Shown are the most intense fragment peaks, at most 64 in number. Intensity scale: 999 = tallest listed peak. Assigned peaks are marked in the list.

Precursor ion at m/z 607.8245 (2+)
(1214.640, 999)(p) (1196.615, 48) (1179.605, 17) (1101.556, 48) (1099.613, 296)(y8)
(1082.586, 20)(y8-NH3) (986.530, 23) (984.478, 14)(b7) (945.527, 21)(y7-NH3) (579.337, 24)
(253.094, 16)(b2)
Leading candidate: DHYQRQRVL
Chance of being right: 0.90
Elemental formula: C52H83N19O15
Theoretical neutral mass: 1213.6316 Da
Matched intensity: 89%
Bond coverage: 3 of 8
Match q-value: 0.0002
Organism: Homo sapiens
Precursor neutral mass: 1213.634 Da

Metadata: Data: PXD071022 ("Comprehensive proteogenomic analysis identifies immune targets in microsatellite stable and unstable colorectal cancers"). Sample source (organism): Homo sapiens. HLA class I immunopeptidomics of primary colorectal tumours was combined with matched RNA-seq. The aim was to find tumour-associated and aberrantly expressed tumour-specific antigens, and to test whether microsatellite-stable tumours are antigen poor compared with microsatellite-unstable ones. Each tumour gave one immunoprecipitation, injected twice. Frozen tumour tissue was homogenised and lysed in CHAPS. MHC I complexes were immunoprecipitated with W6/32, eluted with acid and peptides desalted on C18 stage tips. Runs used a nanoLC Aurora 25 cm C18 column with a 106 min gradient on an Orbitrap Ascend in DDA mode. Sample details: material: primary tumor tissue (colon); clinical group: colorectal adenocarcinoma; extract: HLA class I peptides (W6/32 immunoprecipitation). The peptides were not produced by a protease digestion step. The spectra were recorded on Orbitrap Ascend.